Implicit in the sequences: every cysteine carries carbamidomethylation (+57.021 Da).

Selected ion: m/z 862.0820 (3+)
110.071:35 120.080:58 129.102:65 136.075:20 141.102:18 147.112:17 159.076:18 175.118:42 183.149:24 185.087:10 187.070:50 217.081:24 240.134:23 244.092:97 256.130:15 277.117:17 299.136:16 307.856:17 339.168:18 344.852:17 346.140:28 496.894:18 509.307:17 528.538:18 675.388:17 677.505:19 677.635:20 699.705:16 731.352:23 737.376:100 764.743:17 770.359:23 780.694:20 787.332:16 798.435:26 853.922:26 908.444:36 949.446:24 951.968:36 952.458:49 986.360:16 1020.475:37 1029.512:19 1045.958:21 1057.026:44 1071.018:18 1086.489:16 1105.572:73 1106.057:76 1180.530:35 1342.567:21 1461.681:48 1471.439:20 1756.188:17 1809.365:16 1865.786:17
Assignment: DAGMPPLSPEKPALCAGCGGKISDR (99%)
Error: -0.1 ppm
Explained intensity: 35%
Bond coverage: 12 of 24
Ion assignments: 159.076 a2, 175.118 y1, 187.070 b2, 244.092 b3, 675.388 y6, 731.352 y14++, 908.444 y17++, 949.446 y9, 951.968 y18++, 1020.475 y10, 1057.026 y20++, 1105.572 y21++, 1180.530 y11, 1461.681 y14

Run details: Sample details: run type: standard. Dissociation method: HCD. The sample consists of synthetic peptides.